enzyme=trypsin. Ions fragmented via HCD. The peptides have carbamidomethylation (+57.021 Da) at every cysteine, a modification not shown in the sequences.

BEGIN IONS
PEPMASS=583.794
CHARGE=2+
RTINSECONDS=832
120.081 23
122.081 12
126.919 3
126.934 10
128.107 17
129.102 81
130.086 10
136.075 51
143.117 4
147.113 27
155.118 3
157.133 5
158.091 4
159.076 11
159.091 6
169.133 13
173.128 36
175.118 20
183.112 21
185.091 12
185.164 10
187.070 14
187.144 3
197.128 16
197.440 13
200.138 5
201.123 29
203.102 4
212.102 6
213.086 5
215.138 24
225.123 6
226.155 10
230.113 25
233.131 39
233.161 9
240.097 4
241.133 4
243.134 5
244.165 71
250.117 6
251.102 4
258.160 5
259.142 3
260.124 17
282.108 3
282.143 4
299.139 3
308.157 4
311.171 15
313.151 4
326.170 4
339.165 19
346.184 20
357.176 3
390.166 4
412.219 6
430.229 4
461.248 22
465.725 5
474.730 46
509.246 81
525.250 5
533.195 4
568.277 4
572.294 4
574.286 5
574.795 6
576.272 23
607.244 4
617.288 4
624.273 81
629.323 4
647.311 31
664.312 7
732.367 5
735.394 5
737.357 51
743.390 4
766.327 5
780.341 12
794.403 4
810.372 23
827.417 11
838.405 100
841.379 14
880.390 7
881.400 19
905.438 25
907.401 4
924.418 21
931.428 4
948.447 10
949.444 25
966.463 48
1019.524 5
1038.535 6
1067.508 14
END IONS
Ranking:
#1 VTQTIDYGNR | 99%
Modifications: none
Calculated mass: 1165.5728 Da
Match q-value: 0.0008
Precursor neutral mass: 1165.573 Da
Annotation: y1+ = 175.118, y3+ = 346.184, y4+ = 509.246, y5+ = 624.273, y6+ = 737.357, y7+ = 838.405, y8+ = 966.463, y9+ = 1067.508, b2+ = 201.123, b4+ = 430.229, y1-NH3+ = 158.091, y5-NH3+ = 607.244, y8-H2O+ = 948.447, y8-NH3+ = 949.444, y8-H2O++ = 474.730, y9-H2O++ = 525.250, b2-H2O+ = 183.112, b3-H2O+ = 311.171, b4-H2O+ = 412.219, a2+ = 173.128, internal TI-CO = 187.144, internal TI-H2O = 197.128, internal TQ-H2O = 212.102, internal TI = 215.138, internal TQ = 230.113, imm. Y = 136.075